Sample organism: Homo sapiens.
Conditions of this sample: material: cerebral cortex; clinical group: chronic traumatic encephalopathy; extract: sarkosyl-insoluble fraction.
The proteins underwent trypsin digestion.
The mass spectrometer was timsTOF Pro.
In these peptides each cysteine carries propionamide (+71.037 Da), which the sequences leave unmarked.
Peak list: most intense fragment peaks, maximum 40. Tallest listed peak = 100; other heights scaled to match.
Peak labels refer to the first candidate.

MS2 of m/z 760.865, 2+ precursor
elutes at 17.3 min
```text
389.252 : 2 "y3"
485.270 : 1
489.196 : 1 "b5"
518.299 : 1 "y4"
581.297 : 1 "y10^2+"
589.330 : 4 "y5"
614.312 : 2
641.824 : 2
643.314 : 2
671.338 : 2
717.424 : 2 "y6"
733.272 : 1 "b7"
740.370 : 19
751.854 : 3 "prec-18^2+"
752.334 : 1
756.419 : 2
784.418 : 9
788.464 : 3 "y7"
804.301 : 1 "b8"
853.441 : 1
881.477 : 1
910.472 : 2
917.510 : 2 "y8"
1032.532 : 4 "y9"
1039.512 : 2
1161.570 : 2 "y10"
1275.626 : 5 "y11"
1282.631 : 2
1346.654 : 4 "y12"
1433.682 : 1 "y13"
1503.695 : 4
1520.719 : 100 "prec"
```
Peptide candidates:
1. SSANEDEAKAETIR, 0.99
Monoisotopic mass: 1519.7114 Da | Backbone bonds with an ion: 11 of 13 | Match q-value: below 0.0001 | Observed mass: 1519.715 Da | Residues the ladder does not order: T12-R14